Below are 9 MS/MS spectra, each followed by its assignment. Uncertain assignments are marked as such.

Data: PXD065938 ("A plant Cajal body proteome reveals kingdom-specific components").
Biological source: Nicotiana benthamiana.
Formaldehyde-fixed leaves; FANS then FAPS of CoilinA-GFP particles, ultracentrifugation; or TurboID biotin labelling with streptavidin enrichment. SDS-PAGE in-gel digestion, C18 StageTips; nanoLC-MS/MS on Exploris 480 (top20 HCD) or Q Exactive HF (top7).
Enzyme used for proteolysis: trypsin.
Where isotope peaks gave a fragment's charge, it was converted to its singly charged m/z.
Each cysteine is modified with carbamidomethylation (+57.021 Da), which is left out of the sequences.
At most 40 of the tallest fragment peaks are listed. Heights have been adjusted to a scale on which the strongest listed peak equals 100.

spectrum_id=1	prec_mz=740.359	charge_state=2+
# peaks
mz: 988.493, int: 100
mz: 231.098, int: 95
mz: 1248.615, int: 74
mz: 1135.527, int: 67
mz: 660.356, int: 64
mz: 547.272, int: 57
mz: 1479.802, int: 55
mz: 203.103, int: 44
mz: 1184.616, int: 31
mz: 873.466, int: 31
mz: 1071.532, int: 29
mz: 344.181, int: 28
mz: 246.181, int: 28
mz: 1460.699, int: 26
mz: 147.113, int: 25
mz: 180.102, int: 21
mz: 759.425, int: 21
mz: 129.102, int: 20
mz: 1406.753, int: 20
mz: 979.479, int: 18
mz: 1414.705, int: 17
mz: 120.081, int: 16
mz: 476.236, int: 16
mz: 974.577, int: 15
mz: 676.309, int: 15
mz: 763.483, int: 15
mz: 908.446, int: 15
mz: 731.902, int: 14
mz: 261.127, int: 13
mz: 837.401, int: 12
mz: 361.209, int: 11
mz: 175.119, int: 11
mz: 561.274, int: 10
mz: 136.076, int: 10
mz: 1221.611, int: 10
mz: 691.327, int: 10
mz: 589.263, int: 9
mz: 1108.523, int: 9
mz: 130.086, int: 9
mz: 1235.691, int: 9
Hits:
  TELM[Oxidation]DNVIAN[Deamidated]DVK at M+1	low
Fragment matches:
129.102: y1-H2O
130.086: y1-NH3
147.113: y1
203.103: a2
231.098: b2
246.181: y2
261.127: internal-LM[Oxidation]
344.181: b3
361.209: y3
476.236: y4
547.272: y5
660.356: y6
759.425: y7
873.466: y8
988.493: y9
1071.532: y10-CH4SO
1135.527: y10
1184.616: y11-CH4SO
1248.615: y11

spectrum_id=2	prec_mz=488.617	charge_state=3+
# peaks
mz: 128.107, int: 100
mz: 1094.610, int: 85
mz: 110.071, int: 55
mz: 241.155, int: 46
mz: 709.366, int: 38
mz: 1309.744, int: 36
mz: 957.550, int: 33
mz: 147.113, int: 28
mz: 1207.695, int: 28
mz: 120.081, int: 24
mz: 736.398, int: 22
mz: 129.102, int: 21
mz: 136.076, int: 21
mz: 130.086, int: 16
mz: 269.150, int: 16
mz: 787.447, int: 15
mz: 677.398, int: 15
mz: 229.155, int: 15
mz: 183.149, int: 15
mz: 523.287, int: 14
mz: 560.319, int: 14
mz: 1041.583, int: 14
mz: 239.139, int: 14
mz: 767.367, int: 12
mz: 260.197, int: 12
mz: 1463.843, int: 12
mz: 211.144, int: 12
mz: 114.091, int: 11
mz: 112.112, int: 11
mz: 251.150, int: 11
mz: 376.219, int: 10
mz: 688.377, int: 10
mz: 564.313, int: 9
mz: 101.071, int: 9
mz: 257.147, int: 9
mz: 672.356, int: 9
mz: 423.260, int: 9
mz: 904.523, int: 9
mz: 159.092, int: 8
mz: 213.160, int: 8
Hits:
  [Acetyl]-LTLHGLVQHYIK	medium
Fragment matches:
101.071: immonium Q
110.071: immonium H
128.107: a1
129.102: y1-H2O
130.086: y1-NH3
136.076: immonium Y
147.113: y1
213.160: internal-LV
229.155: a2
239.139: b2-H2O
251.150: internal-LH
257.147: b2
260.197: y2
423.260: y3
560.319: y4
564.313: b5
677.398: b6
688.377: y5
787.447: y6
904.523: b8
957.550: y8
1041.583: b9
1094.610: y9
1207.695: y10
1463.843: p

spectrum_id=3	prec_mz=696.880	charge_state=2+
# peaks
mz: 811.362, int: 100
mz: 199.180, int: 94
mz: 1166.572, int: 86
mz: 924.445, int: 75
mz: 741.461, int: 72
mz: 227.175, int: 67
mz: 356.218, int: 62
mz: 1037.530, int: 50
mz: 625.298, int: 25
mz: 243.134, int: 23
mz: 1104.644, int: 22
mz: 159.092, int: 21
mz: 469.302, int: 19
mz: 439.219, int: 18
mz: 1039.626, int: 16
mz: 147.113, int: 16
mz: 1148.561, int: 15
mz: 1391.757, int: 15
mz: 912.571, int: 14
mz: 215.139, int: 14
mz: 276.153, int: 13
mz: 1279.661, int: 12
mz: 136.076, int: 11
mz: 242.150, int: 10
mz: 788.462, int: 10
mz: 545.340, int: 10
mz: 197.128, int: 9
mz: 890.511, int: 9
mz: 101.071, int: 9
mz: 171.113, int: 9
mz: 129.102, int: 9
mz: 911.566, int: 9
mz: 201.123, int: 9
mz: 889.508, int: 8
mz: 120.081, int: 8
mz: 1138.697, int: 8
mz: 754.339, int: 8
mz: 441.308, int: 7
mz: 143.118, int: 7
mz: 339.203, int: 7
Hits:
  LLELLGEWYEK	fairly high
Share of listed intensity explained: 75%
Fragment matches:
129.102: y1-H2O
136.076: immonium Y
143.118: internal-LG-CO
147.113: y1
159.092: immonium W
171.113: internal-LG
199.180: a2
215.139: internal-LE-CO
227.175: b2
243.134: internal-LE
276.153: y2
356.218: b3
439.219: y3
441.308: a4
469.302: b4
625.298: y4
754.339: y5
811.362: y6
924.445: y7
1037.530: y8
1148.561: y9-H2O
1166.572: y9
1279.661: y10

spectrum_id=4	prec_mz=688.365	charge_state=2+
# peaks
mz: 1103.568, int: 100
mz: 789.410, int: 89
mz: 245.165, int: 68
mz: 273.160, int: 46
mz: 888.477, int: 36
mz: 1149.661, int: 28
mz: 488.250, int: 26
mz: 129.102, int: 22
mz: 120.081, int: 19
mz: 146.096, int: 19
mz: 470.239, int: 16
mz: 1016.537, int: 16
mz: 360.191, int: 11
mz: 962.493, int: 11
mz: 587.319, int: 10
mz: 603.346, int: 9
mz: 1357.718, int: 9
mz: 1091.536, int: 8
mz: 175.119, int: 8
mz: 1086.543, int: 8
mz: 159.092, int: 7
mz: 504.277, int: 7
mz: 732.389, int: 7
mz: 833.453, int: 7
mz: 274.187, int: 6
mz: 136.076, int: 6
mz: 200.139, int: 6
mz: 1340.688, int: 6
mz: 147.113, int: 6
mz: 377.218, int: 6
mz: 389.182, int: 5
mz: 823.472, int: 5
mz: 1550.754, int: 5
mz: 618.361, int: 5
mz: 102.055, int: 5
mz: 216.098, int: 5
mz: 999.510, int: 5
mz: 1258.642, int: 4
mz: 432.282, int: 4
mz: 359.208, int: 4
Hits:
  [Delta:H(2)C(2)]-VFSQVGEVTEVR	medium
Fragment matches:
102.055: immonium E
120.081: immonium F
175.119: y1
216.098: internal-SQ
245.165: a2
273.160: b2
274.187: y2
360.191: b3
470.239: b4-H2O
488.250: b4
504.277: y4
587.319: b5
603.346: y5
732.389: y6
789.410: y7
888.477: y8
999.510: y9-NH3
1016.537: y9
1086.543: y10-NH3
1103.568: y10

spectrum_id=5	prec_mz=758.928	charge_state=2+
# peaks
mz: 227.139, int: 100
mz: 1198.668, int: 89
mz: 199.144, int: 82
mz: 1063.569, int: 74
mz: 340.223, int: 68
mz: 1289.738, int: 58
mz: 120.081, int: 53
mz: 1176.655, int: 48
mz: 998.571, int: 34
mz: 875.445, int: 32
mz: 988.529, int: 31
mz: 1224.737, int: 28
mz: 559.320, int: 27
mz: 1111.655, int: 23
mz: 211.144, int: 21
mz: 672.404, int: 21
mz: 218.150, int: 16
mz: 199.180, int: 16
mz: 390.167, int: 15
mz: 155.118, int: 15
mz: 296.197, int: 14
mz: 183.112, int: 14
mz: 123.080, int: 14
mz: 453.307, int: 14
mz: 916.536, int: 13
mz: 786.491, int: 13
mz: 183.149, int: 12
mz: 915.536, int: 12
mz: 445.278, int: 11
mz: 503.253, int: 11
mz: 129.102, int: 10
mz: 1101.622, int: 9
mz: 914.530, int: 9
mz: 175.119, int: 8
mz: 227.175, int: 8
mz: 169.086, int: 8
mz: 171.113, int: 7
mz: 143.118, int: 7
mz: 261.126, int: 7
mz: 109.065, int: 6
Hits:
  GLFPLIDTLLEER at M+1	high
Share of listed intensity explained: 22%
Fragment matches:
120.081: immonium F
143.118: a2
171.113: b2
175.119: y1
875.445: y7
988.529: y8
1101.622: y9
1198.668: y10

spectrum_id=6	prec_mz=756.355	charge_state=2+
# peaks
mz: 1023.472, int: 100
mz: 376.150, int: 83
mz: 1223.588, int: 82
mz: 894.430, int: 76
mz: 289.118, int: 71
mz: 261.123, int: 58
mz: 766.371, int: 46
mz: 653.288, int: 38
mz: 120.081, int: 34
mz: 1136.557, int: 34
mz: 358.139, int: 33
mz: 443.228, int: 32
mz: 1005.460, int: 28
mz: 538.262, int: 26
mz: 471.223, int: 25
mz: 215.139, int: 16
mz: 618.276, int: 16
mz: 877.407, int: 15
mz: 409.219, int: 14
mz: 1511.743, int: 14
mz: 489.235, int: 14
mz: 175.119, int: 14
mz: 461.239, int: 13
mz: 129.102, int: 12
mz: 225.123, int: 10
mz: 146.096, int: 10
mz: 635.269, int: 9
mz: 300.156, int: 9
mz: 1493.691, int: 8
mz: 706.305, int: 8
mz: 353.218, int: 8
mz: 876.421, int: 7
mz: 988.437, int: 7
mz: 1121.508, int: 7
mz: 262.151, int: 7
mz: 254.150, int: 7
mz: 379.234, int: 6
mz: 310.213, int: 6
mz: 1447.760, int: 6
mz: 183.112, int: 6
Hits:
  FDP[Oxidation]LEQLDEFSR	low
  FP[Oxidation]DLEQLDEFSR	very low
Fragment matches, taking the likeliest candidate:
120.081: immonium F
175.119: y1
262.151: y2
358.139: b3-H2O
376.150: b3
409.219: y3
461.239: a4
471.223: b4-H2O
489.235: b4
538.262: y4
618.276: b5
653.288: y5
766.371: y6
876.421: y7-H2O
877.407: y7-NH3
894.430: y7
1005.460: y8-H2O
1023.472: y8
1136.557: y9

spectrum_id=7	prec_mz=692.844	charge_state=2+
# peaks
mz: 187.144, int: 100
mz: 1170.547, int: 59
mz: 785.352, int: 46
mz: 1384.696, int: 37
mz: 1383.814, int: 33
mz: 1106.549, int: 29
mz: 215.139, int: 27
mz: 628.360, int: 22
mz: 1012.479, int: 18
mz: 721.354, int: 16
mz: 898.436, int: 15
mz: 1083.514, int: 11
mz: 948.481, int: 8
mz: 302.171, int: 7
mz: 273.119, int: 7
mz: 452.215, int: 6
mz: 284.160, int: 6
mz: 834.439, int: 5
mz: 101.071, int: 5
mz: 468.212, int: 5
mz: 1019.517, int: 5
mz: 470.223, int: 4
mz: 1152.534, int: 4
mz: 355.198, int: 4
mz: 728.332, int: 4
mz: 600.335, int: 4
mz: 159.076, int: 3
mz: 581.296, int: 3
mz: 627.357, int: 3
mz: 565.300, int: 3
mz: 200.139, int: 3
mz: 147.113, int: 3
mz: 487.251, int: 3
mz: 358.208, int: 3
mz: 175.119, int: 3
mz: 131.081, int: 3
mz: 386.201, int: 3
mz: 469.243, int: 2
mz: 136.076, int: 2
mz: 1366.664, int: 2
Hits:
  TISANIGM[Dioxidation]LGTM[Oxidation]K	fairly high
Share of listed intensity explained: 77%
Fragment matches:
131.081: internal-SA-CO
147.113: y1
159.076: internal-SA
187.144: a2
215.139: b2
273.119: internal-SAN
284.160: b3-H2O
302.171: b3
355.198: b4-H2O
386.201: internal-ISAN
452.215: y4
469.243: b5-H2O
470.223: b5-NH3
487.251: b5
565.300: y5
600.335: b6
721.354: y7-CH4SO
728.332: y6
785.352: y7
834.439: y8-CH4SO
898.436: y8
948.481: y9-CH4SO
1012.479: y9
1019.517: y10-CH4SO
1083.514: y10
1106.549: y11-CH4SO
1152.534: y11-H2O
1170.547: y11

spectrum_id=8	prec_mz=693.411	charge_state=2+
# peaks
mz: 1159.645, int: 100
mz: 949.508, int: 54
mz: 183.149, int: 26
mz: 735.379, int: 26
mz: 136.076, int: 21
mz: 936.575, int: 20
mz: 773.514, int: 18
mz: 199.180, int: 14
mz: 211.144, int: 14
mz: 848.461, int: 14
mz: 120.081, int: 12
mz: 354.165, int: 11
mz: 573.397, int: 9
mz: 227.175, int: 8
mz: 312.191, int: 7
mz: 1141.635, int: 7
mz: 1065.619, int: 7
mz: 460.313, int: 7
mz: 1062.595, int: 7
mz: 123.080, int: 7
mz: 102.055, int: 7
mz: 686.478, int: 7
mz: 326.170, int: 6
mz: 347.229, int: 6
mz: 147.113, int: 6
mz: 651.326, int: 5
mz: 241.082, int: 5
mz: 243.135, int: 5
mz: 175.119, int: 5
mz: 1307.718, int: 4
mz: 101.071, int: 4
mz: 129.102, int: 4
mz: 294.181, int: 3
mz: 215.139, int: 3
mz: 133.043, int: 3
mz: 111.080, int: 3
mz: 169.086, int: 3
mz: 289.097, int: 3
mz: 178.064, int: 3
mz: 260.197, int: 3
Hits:
  LLPITLGQ[Deamidated]VFQR	low
  LLPITLGQVFQ[Deamidated]R	low
Fragment matches, taking the likeliest candidate:
101.071: immonium Q
120.081: immonium F
175.119: y1
183.149: internal-LP-CO
199.180: a2
211.144: internal-LP
215.139: internal-IT
227.175: b2
294.181: internal-PIT-H2O
312.191: internal-PIT
735.379: y6
848.461: y7
936.575: b9
949.508: y8
1062.595: y9
1141.635: y10-H2O
1159.645: y10

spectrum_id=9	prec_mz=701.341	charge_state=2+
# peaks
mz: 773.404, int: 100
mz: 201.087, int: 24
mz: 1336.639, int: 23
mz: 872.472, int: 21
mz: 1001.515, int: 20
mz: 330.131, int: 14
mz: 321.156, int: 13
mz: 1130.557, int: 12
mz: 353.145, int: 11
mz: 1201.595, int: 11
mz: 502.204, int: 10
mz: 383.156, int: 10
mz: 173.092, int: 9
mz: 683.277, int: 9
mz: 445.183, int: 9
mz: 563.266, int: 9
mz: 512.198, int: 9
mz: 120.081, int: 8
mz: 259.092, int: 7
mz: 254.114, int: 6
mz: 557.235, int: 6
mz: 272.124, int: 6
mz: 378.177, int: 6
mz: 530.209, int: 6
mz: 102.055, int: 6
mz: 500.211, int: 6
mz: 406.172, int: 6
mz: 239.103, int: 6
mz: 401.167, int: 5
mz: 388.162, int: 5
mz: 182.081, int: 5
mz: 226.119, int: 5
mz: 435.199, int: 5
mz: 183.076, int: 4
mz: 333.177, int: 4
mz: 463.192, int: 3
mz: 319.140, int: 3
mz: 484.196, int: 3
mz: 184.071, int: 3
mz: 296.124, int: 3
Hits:
  EAAEEVPVTE[Methyl]GEK	very low
Fragment matches:
102.055: a1
173.092: a2
183.076: b2-H2O
201.087: b2
254.114: b3-H2O
259.092: internal-EE
272.124: b3
330.131: internal-AEE
333.177: y3
383.156: b4-H2O
401.167: b4
512.198: b5-H2O
530.209: b5
773.404: y7
872.472: y8
1001.515: y9
1130.557: y10
1201.595: y11